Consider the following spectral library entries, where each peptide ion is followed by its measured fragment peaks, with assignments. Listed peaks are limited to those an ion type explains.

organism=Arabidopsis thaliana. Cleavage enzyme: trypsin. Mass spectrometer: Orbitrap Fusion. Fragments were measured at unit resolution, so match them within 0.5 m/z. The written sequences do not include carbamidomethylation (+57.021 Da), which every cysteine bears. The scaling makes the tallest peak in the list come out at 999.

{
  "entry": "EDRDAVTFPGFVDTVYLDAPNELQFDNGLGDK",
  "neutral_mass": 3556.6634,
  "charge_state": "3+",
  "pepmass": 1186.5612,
  "peaks": [[129.2,200,"y1-18"],[136.1,95,"imm Y"],[302.2,204,"y3-17 or y6^2"],[319.2,131,"y3"],[489.3,108,"y5"],[516.3,176,"b4"],[587.4,150,"b5"],[603.4,235,"y6"],[618.4,239,"b11^2 or y11^2"],[686.4,270,"b6"],[724.0,999,"y13^2"],[787.3,234,"b7"],[865.5,255,"y8"],[934.5,886,"b8"],[935.4,461,"b8 13C"],[993.5,377,"y9"],[1004.5,216,"y18^2"],[1161.6,363,"y21^2 or b21^2"],[1235.6,273,"y11 or b11"],[1446.7,813,"y13"],[1447.8,566,"y13 13C"],[1517.8,181,"y14"],[1746.0,98,"y16"]]
}
Reliability: confident, 99%